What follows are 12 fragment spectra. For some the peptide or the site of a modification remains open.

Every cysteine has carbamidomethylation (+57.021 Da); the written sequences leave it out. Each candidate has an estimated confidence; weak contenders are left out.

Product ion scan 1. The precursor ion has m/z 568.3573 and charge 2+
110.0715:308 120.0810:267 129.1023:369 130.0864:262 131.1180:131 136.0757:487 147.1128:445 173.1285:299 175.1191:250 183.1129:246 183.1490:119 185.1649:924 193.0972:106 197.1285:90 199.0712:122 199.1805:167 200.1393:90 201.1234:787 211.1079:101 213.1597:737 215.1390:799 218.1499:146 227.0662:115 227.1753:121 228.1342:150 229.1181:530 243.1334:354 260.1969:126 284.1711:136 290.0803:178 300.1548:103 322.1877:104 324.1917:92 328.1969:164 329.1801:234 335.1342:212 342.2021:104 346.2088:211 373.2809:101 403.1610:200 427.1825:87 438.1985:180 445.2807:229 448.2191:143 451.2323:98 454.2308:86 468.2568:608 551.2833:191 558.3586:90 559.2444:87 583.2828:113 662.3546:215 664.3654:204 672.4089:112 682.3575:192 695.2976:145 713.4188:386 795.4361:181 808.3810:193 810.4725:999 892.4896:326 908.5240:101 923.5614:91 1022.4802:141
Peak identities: y1-H2O = 129.10, y1-NH3 = 130.09, y1 = 147.11, a2 = 185.16, b2 = 213.16, y2 = 260.20, internal DLI = 342.20, y3 = 373.28, internal PPQD = 438.20, internal PQDL = 454.23, internal PPQDL = 551.28, internal PPQDLI = 664.37, y6 = 713.42, y7 = 810.47, y8 = 923.56
Plausible peptides:
* VILPPQDLIK, 0.99
Intensity explained: 33% | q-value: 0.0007

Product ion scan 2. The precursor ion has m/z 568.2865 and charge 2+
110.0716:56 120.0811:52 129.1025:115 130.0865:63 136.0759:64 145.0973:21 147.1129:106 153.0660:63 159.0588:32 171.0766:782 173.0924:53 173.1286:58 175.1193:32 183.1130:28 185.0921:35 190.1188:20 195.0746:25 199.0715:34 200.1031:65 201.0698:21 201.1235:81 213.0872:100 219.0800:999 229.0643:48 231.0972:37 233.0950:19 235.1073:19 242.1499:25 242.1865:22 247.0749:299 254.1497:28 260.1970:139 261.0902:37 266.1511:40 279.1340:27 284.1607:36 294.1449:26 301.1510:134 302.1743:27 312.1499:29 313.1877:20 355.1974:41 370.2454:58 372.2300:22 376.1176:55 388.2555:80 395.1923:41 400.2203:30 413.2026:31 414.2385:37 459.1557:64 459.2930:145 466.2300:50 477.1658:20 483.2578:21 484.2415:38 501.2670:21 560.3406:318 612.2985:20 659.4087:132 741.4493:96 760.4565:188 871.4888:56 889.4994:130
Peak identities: y1-H2O = 129.10, y1-NH3 = 130.09, internal TA-CO = 145.10, y1 = 147.11, internal TA = 173.09, internal TV-CO = 173.13, internal TV-H2O = 183.11, internal AQ = 200.10, internal TV = 201.12, internal ET-H2O = 213.09, a2 = 219.08, b2-H2O = 229.06, internal ET = 231.10, internal ME-CO = 233.10, internal QL = 242.15, y2-H2O = 242.19, b2 = 247.07, y2 = 260.20, internal ME = 261.09, internal TAQ = 301.15, internal AQL = 313.19, y3-H2O = 370.25, b3 = 376.12, y3 = 388.26, internal VTAQ = 400.22, internal TAQL = 414.24, b4-H2O = 459.16, y4 = 459.29, b4 = 477.17, y5 = 560.34, y6 = 659.41, y7 = 760.46, y8-H2O = 871.49, y8 = 889.50
Plausible peptides:
* DMETVTAQLK, 0.99
Intensity explained: 67% | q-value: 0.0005

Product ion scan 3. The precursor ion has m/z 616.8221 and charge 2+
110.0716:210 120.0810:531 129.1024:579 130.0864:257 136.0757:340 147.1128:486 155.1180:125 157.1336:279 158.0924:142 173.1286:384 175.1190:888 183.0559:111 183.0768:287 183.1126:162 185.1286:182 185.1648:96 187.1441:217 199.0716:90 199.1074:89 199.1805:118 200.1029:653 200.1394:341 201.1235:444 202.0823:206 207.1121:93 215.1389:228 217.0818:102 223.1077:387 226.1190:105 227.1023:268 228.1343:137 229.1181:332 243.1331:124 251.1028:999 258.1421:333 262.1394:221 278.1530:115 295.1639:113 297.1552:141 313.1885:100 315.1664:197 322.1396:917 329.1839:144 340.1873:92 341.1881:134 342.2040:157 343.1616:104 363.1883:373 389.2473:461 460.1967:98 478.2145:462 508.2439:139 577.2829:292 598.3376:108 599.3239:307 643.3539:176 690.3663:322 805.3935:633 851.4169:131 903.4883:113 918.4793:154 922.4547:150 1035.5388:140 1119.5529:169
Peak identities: y1-H2O = 129.10, y1-NH3 = 130.09, y1 = 147.11, a2 = 173.13, b2-H2O = 183.11, b2 = 201.12, y2 = 262.14, b3-H2O = 297.16, b3 = 315.17, internal IDL = 342.20, internal NID = 343.16, y3 = 363.19, y4 = 478.21, y5 = 577.28, y6 = 690.37, y7 = 805.39, y8 = 918.48, y10 = 1119.55
Plausible peptides:
* LSNIDLVDTDK, 0.99
Intensity explained: 33% | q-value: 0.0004 | Source protein: SFRICE_034674 (SFRICE_034674, A0A2H1VYP3) | Location: 133-143

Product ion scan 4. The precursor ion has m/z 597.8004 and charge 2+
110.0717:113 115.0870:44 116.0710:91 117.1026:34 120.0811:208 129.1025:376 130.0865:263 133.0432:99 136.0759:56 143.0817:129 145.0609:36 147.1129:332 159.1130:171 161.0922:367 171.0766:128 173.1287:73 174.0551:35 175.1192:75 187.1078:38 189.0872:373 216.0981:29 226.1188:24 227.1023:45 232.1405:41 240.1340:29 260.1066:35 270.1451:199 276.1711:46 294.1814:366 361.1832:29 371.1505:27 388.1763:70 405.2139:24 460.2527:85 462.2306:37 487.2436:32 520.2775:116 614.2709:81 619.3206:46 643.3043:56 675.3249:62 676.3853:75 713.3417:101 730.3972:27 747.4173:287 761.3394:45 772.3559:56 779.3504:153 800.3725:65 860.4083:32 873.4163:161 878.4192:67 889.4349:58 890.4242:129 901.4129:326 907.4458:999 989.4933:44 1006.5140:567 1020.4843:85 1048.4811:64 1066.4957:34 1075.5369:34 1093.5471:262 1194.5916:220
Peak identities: imm. F = 120.08, y1-H2O = 129.10, y1-NH3 = 130.09, imm. C(cam) = 133.04, y1 = 147.11, internal SV-CO = 159.11, a2 = 161.09, b2-H2O = 171.08, internal SV = 187.11, b2 = 189.09, internal PE = 227.10, internal VC = 260.11, b3-H2O = 270.15, y2-H2O = 276.17, y2 = 294.18, internal CAR = 388.18, y3-H2O = 405.21, internal VCAR = 487.24, y4 = 520.28, b6 = 675.32, y6 = 747.42, y7-H2O = 889.43, y7-NH3 = 890.42, b8 = 901.41, y7 = 907.45, y8-NH3 = 989.49, y8 = 1006.51, b9 = 1048.48, y9-H2O = 1075.54, y9 = 1093.55, prec = 1194.59
Plausible peptides:
* TSVCARPEFK, 0.99
Intensity explained: 75% | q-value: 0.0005

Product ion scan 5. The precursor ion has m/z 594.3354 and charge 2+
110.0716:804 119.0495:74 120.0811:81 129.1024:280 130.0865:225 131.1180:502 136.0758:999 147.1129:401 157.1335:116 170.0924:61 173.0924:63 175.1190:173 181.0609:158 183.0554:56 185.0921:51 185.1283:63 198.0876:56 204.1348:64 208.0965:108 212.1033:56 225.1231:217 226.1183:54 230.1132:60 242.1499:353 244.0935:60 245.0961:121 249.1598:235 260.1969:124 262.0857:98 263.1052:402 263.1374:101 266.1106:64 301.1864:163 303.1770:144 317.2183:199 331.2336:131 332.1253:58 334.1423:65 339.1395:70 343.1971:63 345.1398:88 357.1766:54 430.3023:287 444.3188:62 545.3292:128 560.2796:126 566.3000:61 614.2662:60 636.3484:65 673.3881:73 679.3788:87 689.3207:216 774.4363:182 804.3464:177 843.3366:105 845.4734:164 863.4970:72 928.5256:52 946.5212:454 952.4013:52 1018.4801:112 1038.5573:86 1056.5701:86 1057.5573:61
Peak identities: y1-H2O = 129.10, y1-NH3 = 130.09, y1 = 147.11, b2-NH3 = 225.12, b2 = 242.15, y2 = 260.20, y3 = 317.22, b3 = 343.20, internal TQD = 345.14, internal QDL = 357.18, y4 = 430.30, y5 = 545.33, y6 = 673.39, y7 = 774.44, y8 = 845.47, y9 = 946.52, y10-H2O = 1056.57, y10-NH3 = 1057.56
Plausible peptides:
* LQTATQDLGLK, 0.99
Intensity explained: 34% | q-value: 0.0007

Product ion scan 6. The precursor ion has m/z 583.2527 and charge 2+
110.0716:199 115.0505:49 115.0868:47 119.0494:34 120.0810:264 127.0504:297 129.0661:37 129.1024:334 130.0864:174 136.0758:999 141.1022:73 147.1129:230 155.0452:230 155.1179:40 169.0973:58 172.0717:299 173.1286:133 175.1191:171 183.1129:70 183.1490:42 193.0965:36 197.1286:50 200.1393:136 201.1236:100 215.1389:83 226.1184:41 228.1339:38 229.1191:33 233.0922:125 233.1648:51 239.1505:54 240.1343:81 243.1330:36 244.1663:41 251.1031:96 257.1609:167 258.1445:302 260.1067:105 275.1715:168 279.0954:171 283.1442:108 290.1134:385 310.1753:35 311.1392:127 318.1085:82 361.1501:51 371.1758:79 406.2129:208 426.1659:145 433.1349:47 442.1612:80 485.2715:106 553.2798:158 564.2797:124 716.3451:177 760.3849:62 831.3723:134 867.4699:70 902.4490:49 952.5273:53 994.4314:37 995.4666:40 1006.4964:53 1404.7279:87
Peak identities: imm. F = 120.08, y1-H2O = 129.10, y1-NH3 = 130.09, imm. Y = 136.08, y1 = 147.11, b2-NH3 = 155.05, b2 = 172.07, internal YD-CO = 251.10, y2-H2O = 257.16, y2-NH3 = 258.14, internal MQ = 260.11, y2 = 275.17, internal YD = 279.10, internal YF-CO = 283.14, internal YF = 311.14, b3-NH3 = 318.11, y3 = 406.21, internal DYF = 426.17, b4-NH3 = 433.13, internal YDY = 442.16, y4 = 553.28, y5 = 716.35, y6 = 831.37, y7 = 994.43
Plausible peptides:
* GNYDYFMQK, 0.99
Intensity explained: 59% | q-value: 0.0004

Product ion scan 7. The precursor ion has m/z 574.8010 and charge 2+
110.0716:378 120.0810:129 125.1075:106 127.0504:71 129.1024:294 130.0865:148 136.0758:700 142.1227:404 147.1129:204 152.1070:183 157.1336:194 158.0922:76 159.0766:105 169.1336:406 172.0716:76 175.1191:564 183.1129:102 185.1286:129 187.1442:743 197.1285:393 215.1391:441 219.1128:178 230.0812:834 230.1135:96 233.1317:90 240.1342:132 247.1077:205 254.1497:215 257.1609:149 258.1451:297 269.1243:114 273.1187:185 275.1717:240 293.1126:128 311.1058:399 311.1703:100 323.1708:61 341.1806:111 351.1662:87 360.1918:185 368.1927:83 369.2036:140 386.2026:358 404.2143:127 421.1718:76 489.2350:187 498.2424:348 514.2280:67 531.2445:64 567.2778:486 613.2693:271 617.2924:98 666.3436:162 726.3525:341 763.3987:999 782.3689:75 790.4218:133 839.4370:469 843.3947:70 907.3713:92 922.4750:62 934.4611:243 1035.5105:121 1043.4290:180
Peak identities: y1-H2O = 129.10, y1-NH3 = 130.09, imm. Y = 136.08, y1 = 147.11, a2 = 187.14, b2-H2O = 197.13, b2 = 215.14, b3-H2O = 254.15, y2-H2O = 257.16, y2-NH3 = 258.15, internal GNP = 269.12, internal TGN = 273.12, y2 = 275.17, internal NPV = 311.17, internal PVY = 360.19, b4-H2O = 368.19, b4 = 386.20, y3 = 404.21, internal YEQ = 421.17, internal PVYE = 489.24, y4 = 567.28, internal PVYEQ = 617.29, y5 = 666.34, y6 = 763.40, y8 = 934.46, y9 = 1035.51
Plausible peptides:
* LTGNPVYEQK, 0.99
Intensity explained: 49% | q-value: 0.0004

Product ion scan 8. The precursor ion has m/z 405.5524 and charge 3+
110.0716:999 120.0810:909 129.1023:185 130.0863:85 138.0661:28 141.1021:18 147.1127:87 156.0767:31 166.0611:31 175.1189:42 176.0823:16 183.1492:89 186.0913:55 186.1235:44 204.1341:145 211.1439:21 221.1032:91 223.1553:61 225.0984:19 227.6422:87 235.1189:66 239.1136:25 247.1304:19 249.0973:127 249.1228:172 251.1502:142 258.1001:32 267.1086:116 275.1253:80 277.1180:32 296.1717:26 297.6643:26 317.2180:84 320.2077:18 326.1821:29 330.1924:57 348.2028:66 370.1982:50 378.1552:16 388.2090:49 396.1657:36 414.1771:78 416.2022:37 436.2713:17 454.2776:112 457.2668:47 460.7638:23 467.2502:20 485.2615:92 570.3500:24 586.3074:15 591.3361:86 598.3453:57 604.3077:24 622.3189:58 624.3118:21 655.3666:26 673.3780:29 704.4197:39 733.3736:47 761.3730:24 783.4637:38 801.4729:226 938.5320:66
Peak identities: imm. H = 110.07, imm. F = 120.08, y1-H2O = 129.10, y1-NH3 = 130.09, y1 = 147.11, internal PL-CO = 183.15, y2-H2O = 186.12, y2 = 204.13, internal PL = 211.14, internal LH-CO = 223.16, y4++ = 227.64, internal HP = 235.12, internal EH-CO = 239.11, internal HH-CO = 247.13, internal EH-H2O = 249.10, a2 = 249.12, internal LH = 251.15, internal EH = 267.11, internal HH = 275.13, b2 = 277.12, y5++ = 296.17, y3 = 317.22, internal HPL = 348.20, internal LHH = 388.21, b3-H2O = 396.17, b3 = 414.18, y4 = 454.28, internal HPLH = 485.26, y5 = 591.34, internal PLHHL = 598.35, b5 = 624.31, internal PLHHLG = 655.37, y6 = 704.42, a6 = 733.37, b6 = 761.37, y7 = 801.47, y8 = 938.53
Plausible peptides:
* FEHPLHHLGK, 0.99
Intensity explained: 84% | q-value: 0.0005

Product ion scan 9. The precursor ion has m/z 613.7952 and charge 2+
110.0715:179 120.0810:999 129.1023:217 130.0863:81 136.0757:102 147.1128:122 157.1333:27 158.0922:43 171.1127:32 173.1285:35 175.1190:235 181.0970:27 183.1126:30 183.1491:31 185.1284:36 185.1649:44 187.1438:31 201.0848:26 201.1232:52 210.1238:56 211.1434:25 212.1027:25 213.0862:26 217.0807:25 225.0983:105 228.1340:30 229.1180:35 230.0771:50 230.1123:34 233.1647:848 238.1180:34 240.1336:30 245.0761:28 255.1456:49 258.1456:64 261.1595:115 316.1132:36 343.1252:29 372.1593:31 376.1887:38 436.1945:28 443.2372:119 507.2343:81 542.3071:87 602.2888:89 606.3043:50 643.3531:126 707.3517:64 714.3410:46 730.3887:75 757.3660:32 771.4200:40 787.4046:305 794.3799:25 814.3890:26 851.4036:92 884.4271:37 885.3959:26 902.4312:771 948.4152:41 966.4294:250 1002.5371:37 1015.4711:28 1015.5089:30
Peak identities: imm. F = 120.08, y1-NH3 = 158.09, internal VA = 171.11, internal TV-CO = 173.13, y1 = 175.12, internal TV-H2O = 183.11, internal TV = 201.12, internal ID = 229.12, a2 = 233.16, b2 = 261.16, b3 = 376.19, y3 = 436.19, y4-CH4SO = 443.24, y4 = 507.23, y5-CH4SO = 542.31, y5 = 606.30, y6-CH4SO = 643.35, y6 = 707.35, y7-CH4SO = 730.39, y8-CH4SO = 787.40, y7 = 794.38, y8 = 851.40, y9-CH4SO = 902.43, y9-H2O = 948.42, y9 = 966.43
Plausible peptides:
* FIDGSTVANM[+15.9949]R, 0.99
Intensity explained: 70% | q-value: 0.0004

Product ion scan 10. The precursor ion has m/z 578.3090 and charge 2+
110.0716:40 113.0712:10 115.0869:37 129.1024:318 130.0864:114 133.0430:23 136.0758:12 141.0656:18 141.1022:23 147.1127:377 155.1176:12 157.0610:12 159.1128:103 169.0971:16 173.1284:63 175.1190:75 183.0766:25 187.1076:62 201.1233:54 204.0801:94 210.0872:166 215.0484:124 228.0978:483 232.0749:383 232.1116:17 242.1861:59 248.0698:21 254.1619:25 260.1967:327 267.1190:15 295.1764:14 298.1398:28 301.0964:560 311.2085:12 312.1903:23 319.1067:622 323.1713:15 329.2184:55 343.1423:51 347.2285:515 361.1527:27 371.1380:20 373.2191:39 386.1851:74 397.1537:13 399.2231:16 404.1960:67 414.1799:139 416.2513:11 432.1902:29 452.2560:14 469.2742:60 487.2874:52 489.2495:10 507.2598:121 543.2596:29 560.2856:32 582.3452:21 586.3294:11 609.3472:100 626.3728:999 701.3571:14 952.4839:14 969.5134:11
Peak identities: a2 = 159.11, b2-H2O = 169.10, y1 = 175.12, b2 = 187.11, y3 = 373.22, y5-NH3 = 609.35, y5 = 626.37, y8-NH3 = 952.48, y8 = 969.51
Plausible peptides:
* SVVEDPRPTR, 0.80

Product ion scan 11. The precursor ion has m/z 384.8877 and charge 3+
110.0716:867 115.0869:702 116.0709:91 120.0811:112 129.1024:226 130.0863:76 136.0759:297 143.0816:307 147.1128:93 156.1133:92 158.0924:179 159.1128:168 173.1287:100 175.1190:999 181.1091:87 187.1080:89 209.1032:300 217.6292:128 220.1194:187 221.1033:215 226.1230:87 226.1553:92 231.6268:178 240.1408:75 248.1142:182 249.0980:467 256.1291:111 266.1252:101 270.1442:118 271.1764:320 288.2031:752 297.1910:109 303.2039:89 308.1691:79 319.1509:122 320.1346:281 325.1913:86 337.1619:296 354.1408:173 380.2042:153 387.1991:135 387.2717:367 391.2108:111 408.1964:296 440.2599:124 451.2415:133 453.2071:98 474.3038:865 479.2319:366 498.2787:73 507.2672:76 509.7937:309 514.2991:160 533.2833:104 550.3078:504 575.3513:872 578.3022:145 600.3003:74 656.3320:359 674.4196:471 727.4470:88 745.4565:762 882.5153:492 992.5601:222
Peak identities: imm. H = 110.07, a2 = 115.09, b2 = 143.08, y1-NH3 = 158.09, internal SV-CO = 159.11, y1 = 175.12, internal HA-CO = 181.11, internal SV = 187.11, internal HA = 209.10, internal QH = 266.13, y2-NH3 = 271.18, y2 = 288.20, internal HAV = 308.17, internal AQH = 337.16, a4 = 380.20, y3 = 387.27, b4 = 408.20, a5 = 451.24, y4 = 474.30, b5 = 479.23, a6 = 550.31, y5 = 575.35, b6 = 578.30, y6 = 674.42, y7-H2O = 727.45, y7 = 745.46, y8 = 882.52, y9-H2O = 992.56
Plausible peptides:
* AAQHAVTSVLR, 0.99
Intensity explained: 67% | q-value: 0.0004

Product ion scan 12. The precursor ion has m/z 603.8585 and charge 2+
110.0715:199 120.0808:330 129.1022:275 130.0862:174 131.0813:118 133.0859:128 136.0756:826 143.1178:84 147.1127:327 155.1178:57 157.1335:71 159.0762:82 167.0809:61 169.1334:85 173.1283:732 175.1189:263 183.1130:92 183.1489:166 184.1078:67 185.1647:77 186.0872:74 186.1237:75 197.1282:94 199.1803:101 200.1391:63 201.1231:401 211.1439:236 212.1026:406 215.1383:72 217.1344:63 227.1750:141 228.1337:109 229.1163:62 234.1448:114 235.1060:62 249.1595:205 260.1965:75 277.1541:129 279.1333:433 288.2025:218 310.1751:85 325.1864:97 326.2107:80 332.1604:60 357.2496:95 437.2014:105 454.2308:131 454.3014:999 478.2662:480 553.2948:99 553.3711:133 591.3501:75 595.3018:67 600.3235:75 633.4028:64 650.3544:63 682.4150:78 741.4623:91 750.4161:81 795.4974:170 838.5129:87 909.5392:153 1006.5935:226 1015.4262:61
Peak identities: y1-H2O = 129.10, y1-NH3 = 130.09, y1 = 147.11, a2 = 173.13, b2-H2O = 183.11, b2 = 201.12, y2 = 260.20, internal LPN = 325.19, y3 = 357.25, internal PNLE = 454.23, y4 = 454.30, internal PNLEV = 553.29, y5 = 553.37, internal PNLEVP = 650.35, y6 = 682.42, y7 = 795.50, y8 = 909.54, y9 = 1006.59
Plausible peptides:
* SLPNLEVPPLK, 0.99
Intensity explained: 39% | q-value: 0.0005

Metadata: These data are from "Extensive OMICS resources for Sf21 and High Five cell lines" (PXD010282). Species in the dataset: Spodoptera frugiperda and Trichoplusia ni. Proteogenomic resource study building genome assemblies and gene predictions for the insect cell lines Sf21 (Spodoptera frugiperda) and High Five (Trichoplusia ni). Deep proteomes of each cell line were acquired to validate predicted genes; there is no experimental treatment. The peptides result from digestion with trypsin. Fragments with a clear isotope pattern were recalculated as singly charged ions.